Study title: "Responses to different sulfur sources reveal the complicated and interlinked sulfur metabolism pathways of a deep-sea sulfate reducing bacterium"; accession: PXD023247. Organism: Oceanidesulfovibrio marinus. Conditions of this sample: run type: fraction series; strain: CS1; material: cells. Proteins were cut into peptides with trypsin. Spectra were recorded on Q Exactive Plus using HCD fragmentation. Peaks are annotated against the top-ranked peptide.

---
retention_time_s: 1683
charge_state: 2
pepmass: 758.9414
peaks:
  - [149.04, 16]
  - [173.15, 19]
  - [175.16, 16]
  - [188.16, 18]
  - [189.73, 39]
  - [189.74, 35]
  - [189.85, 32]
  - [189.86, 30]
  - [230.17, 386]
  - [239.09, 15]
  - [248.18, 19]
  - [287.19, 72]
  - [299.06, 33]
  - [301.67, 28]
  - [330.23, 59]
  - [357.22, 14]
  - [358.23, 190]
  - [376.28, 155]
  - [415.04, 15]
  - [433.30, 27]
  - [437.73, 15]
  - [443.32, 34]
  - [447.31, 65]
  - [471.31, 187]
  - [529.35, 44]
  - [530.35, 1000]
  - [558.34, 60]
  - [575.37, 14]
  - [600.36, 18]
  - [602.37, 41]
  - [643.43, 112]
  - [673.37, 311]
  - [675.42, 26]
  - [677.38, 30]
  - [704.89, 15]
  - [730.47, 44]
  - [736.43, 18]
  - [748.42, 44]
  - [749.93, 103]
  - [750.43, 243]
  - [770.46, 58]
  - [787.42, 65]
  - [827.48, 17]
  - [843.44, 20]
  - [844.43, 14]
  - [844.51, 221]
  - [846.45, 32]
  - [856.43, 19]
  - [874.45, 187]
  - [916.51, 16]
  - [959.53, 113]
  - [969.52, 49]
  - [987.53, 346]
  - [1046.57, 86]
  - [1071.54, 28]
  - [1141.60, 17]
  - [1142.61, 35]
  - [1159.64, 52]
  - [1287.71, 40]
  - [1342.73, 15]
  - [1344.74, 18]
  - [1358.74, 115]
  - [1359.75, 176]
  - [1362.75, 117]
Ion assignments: {"530.35": "y3", "230.17": "tag ion", "987.53": "b8", "673.37": "b5", "750.43": "precursor-17^2", "844.51": "y6", "358.23": "b2", "874.45": "b7", "471.31": "b3", "376.28": "y1", "959.53": "y7", "643.43": "y4", "749.93": "precursor-18^2", "1046.57": "y8", "287.19": "b1", "787.42": "b6", "558.34": "b4", "330.23": "a2", "1159.64": "y9", "969.52": "b8-18", "730.47": "y5", "443.32": "a3", "846.45": "a7", "433.30": "y2", "856.43": "b7-18", "1141.60": "b10", "827.48": "y6-17", "357.22": "y5-17^2"}
Top hit: [+229.1629]-GALSDNSLPGK[+229.1629]
P(correct): 0.99
Not ruled out: none close
PTMs: a TMT 6/10/11-plex tag on the N-terminus and a TMT 6/10/11-plex tag on K11
Chemical formula: C60[13C]8H115N15[15N]2O21
Theoretical neutral mass: 1515.8663 Da
Explained intensity: 76%
Taxon: Oceanidesulfovibrio marinus
Order taken from the database: none
Probably co-isolated: [+229.1629]-QLEQDLDAK[+229.1629]/2 at m/z 759.43, with y2 447.31, b3 600.36, y4 675.42, b5 843.44, b7 1071.54